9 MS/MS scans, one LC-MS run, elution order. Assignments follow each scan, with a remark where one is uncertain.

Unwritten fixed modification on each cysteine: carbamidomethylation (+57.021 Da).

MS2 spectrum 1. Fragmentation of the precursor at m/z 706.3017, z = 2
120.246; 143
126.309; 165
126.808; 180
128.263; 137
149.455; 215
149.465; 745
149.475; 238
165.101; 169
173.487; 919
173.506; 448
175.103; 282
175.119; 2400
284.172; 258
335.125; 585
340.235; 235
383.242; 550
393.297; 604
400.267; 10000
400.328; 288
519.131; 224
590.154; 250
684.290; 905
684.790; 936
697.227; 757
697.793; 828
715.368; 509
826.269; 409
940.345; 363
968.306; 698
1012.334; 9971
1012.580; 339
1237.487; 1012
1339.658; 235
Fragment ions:
mz,ion
175.119,y1
383.242,y3-NH3
400.267,y3
697.227,b6
697.793,precursor-NH3++
715.368,y6
826.269,b7
1012.334,b9
1237.487,b11
Sequences that fit:
1. TAEEEDEADPKR, carrying a sodium ion in place of a proton (+21.982 Da) at an undetermined site (25%)
2. none of these (75%)

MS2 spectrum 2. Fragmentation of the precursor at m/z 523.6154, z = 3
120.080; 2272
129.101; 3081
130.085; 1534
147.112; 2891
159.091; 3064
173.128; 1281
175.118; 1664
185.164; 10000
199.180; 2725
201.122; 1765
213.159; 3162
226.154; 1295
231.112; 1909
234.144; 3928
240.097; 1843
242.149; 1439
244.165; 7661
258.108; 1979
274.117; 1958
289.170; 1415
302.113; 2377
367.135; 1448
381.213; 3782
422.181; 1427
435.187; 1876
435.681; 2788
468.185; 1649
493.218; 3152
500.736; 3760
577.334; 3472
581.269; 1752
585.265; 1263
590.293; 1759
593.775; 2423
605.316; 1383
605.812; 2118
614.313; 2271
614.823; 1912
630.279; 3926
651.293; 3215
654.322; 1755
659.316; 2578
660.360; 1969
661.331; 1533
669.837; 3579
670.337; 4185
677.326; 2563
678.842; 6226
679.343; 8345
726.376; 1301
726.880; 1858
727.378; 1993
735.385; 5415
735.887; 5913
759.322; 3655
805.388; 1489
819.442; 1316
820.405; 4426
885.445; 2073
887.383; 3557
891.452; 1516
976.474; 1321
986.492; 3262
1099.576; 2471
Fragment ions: nothing assigned
Sequences that fit: no confident match

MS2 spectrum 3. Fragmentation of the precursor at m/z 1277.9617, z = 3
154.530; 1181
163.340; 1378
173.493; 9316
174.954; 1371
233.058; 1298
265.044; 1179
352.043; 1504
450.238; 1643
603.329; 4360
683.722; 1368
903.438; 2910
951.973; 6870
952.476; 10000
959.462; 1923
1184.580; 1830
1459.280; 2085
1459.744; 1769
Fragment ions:
mz,ion
450.238,int(PPPSA)
603.329,y5
951.973,y19++
952.476,y19++ iso1
959.462,y9
1184.580,y11
Sequences that fit:
1. QQEEEAAEPRPPTPAPLSPPPSAPTAPQPSGDPLMSR with an M+1 precursor (60%)
2. none of these (40%)

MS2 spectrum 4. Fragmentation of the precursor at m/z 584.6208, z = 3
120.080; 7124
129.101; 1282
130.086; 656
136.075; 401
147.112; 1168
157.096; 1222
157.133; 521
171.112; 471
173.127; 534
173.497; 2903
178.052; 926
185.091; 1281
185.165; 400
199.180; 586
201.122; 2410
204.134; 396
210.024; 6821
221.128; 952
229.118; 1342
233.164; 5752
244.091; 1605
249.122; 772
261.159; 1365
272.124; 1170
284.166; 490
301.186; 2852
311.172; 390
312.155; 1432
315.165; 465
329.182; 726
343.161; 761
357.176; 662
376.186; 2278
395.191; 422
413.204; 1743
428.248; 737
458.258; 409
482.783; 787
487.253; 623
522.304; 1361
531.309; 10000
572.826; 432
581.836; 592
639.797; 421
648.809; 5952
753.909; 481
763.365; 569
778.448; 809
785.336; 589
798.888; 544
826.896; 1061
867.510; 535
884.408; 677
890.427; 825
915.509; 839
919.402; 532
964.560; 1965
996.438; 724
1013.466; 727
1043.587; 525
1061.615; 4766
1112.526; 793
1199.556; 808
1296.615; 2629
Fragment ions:
mz,ion
120.080,Imm-F
129.101,a2
130.086,y1-NH3
147.112,y1
157.096,b2
204.134,y2
244.091,int(GDA)
272.124,b3
284.166,y3-NH3
301.186,y3
315.165,a4
343.161,b4
357.176,int(GDAI)
376.186,int(VFE)
413.204,y4-NH3
487.253,y5
639.797,y12-H2O++
648.809,y12++
763.365,y7
826.896,y16++
890.427,b9
996.438,y9-NH3
1013.466,y9
1112.526,y10
1199.556,y11
1296.615,y12
Sequences that fit:
1. VGDAIPSVEVFEGEPGK with a sodium ion in place of a proton (+21.982 Da); the site is not settled (90%)

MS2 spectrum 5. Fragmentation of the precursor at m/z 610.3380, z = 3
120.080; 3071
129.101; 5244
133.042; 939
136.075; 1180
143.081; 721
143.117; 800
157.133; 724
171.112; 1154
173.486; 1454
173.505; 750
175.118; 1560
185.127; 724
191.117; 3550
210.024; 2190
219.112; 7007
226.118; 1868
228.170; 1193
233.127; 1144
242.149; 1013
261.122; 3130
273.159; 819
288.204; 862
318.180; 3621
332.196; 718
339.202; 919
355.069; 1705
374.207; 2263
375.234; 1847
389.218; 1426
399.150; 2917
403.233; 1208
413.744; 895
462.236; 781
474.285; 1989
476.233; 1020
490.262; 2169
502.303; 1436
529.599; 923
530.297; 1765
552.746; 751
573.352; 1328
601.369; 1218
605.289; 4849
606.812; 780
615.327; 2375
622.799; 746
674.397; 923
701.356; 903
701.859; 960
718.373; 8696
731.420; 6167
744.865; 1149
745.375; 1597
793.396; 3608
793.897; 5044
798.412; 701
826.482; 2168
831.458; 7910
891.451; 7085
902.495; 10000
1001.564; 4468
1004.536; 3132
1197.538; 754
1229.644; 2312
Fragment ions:
mz,ion
175.118,y1
288.204,y2
339.202,b7++
375.234,b4-H2O
389.218,y6++
718.373,y12++
891.451,y7
1004.536,y8
Sequences that fit:
1. VPPVAGRM(ox)INMTKEIR with an M+1 precursor (50%)
2. none of these (50%)

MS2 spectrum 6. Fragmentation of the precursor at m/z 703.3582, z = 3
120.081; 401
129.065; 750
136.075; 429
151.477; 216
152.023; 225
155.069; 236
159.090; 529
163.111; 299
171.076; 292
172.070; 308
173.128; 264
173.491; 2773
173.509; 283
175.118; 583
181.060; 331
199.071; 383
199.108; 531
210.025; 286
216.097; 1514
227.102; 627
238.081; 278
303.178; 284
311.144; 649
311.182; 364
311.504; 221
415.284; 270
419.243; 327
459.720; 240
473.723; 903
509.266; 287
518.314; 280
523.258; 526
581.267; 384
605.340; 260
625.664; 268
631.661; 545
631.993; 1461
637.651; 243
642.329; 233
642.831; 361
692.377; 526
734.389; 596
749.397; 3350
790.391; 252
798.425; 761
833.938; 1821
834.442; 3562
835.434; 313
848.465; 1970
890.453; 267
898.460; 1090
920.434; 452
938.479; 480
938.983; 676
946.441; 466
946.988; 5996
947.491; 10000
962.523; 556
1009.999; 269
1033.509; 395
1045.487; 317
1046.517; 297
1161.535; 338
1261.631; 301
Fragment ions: nothing assigned
Sequences that fit: unknown

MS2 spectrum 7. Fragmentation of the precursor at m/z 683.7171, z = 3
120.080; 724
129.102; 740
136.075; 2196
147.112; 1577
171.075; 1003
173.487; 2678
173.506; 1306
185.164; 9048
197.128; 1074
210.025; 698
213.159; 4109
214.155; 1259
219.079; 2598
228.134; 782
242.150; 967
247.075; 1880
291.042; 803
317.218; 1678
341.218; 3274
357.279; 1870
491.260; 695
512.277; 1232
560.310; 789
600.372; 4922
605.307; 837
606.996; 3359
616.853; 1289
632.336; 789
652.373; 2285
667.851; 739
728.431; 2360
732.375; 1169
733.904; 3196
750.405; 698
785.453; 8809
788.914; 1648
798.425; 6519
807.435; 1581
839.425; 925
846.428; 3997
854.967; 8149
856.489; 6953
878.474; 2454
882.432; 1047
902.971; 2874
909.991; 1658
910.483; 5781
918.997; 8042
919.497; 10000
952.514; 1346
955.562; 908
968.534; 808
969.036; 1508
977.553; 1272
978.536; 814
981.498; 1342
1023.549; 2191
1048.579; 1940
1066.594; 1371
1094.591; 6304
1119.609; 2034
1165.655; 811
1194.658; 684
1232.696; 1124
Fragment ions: nothing assigned
Sequences that fit: unknown

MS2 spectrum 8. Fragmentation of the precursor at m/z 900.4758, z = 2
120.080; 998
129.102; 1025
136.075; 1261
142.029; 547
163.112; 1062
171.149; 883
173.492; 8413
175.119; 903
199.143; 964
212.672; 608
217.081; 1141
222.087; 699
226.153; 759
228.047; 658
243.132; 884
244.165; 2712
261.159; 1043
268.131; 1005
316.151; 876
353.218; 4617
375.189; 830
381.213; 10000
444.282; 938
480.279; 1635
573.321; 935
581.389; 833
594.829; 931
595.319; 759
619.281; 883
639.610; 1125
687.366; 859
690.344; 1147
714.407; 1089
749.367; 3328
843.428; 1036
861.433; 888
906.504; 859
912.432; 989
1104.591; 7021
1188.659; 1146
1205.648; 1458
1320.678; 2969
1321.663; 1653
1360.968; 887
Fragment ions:
mz,ion
129.102,y1-H2O
136.075,Imm-Y
217.081,int(DT)
244.165,y2
268.131,b3
316.151,int(VDT)
353.218,a4
381.213,b4
444.282,y4
480.279,b5
573.321,y5
595.319,b6
906.504,y8
1104.591,y10
1205.648,y11
1320.678,y12
Sequences that fit:
1. LD(-h2o)GLVDTPTGYIESLPK (85%)
2. none of these (15%)

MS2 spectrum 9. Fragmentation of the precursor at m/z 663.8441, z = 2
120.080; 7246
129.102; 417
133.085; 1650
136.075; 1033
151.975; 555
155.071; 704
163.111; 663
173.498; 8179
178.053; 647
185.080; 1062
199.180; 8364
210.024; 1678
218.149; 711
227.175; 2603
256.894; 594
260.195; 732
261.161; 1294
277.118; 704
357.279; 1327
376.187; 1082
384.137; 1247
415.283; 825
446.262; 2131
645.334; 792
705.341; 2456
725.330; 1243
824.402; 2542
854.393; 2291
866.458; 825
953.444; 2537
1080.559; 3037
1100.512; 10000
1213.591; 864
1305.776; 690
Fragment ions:
mz,ion
120.080,Imm-F
199.180,a2
227.175,b2
261.161,int(IF)
277.118,int(FE)
376.187,int(FEV)
384.137,y3
725.330,y6
824.402,y7
953.444,y8
1080.559,b9
1100.512,y9
1213.591,y10
Sequences that fit:
1. LIFEVELVDID plus a sodium ion in place of a proton (+21.982 Da), site not determined (90%)

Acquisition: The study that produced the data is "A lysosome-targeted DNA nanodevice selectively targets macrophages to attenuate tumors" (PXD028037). Species: Mus musculus. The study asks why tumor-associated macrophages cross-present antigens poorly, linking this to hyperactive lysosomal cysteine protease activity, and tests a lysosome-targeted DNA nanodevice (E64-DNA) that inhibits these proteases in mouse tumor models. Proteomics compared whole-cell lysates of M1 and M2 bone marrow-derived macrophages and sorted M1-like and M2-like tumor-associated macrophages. Cells lysed in 4% sodium deoxycholate, reduced with DTT, alkylated with iodoacetamide, trypsin digested overnight, SDC removed by TFA precipitation, desalted on Oasis HLB µElution plate; LC-MS/MS on Orbitrap Fusion Lumos. Digestion: trypsin. Instrument: Orbitrap Fusion Lumos; fragmentation: HCD.